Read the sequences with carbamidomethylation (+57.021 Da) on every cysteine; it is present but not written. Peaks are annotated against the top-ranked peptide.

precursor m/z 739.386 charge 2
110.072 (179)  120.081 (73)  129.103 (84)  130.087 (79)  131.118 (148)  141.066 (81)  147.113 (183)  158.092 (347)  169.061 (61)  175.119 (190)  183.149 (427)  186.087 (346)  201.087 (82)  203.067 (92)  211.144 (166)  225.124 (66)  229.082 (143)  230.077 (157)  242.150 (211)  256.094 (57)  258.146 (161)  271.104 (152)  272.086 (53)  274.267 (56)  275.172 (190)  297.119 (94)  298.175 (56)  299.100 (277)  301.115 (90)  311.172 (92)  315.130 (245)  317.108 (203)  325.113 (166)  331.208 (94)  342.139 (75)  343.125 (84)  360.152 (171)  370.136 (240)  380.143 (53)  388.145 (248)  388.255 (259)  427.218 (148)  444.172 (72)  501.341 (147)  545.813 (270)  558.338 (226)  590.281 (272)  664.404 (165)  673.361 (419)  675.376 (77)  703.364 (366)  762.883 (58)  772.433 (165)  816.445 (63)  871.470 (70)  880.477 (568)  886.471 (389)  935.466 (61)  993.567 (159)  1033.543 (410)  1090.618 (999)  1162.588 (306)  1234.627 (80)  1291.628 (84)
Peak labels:
m/z 129.103: y1-H2O
m/z 130.087: y1-NH3
m/z 147.113: y1
m/z 186.087: internal GGA
m/z 203.067: b2
m/z 230.077: internal DGG
m/z 258.146: y2-NH3
m/z 275.172: y2
m/z 298.175: internal PIS
m/z 299.100: b4-H2O
m/z 301.115: internal DGGA
m/z 317.108: b4
m/z 360.152: a5
m/z 370.136: b5-H2O
m/z 380.143: internal SEY
m/z 388.145: b5
m/z 388.255: y3
m/z 427.218: internal PISE
m/z 501.341: y4
m/z 545.813: y9^2
m/z 590.281: internal PISEY
m/z 664.404: y5
m/z 703.364: internal PISEYI
m/z 880.477: y7
m/z 993.567: y8
m/z 1090.618: y9
Interpretation: SDGGAPISEYIIQK
Chance of being right: 90%
PTMs: none
Chemical formula: C65H104N16O23
Calculated monoisotopic mass: 1476.7460 Da
Share of listed intensity explained: 51%
Bond coverage: 10 of 13
Organism: Drosophila melanogaster
Residues the ladder does not order: S1-D2, S8-E9

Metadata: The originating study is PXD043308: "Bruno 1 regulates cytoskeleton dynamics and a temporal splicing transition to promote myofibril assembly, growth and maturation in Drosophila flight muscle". The sample material stems from Drosophila melanogaster. Dissected flight muscle (30 flies per sample) processed with iST kit (trypsin); peptides separated on 25 cm C18 nanoLC column, 100 min gradient; Q Exactive HF, data-dependent top-10 acquisition, label-free. Recorded for this sample: material: flight muscle. Digestion protease: trypsin. Acquisition: HCD on Q Exactive HF.